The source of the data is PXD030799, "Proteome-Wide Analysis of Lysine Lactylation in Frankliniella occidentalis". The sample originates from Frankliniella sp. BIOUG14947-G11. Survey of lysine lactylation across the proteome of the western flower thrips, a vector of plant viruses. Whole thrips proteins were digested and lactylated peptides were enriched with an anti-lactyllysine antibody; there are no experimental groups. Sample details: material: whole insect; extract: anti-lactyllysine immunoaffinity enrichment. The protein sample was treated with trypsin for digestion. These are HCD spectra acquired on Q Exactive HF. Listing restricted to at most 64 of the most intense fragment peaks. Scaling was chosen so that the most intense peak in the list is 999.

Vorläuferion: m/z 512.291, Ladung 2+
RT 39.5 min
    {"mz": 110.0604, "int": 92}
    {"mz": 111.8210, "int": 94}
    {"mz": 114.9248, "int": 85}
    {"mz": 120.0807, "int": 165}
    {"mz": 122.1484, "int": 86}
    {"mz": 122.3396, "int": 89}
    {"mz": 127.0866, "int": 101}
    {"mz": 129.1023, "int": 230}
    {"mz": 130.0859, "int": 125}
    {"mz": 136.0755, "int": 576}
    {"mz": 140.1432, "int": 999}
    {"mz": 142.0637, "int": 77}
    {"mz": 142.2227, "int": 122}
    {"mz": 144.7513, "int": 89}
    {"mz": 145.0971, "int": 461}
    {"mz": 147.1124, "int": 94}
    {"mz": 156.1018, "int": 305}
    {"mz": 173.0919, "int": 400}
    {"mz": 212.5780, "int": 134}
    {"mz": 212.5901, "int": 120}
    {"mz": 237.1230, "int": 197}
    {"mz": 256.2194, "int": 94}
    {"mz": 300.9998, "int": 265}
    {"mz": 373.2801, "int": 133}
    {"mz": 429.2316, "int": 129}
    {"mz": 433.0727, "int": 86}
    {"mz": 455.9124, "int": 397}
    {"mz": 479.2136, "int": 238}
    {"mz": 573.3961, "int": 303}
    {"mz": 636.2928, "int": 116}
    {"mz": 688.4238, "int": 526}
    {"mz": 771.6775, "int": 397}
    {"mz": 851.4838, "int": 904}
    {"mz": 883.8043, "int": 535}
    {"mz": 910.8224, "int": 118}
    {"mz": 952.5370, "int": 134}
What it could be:
- ATYDK[+72.0211]LLK 0.90
Formula: C47H78N10O15; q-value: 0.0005; Observed mass: 1022.567 Da
Ions assigned:
y1 147.1124
y3 373.2801
y4 573.3961
y5 688.4238
y6 851.4838
y7 952.5370
b2 173.0919
y1-H2O 129.1023
y1-NH3 130.0859
a2 145.0971
int(DK[+72.0211]L) 429.2316
int(YDK[+72.0211]) 479.2136
immonium Y 136.0755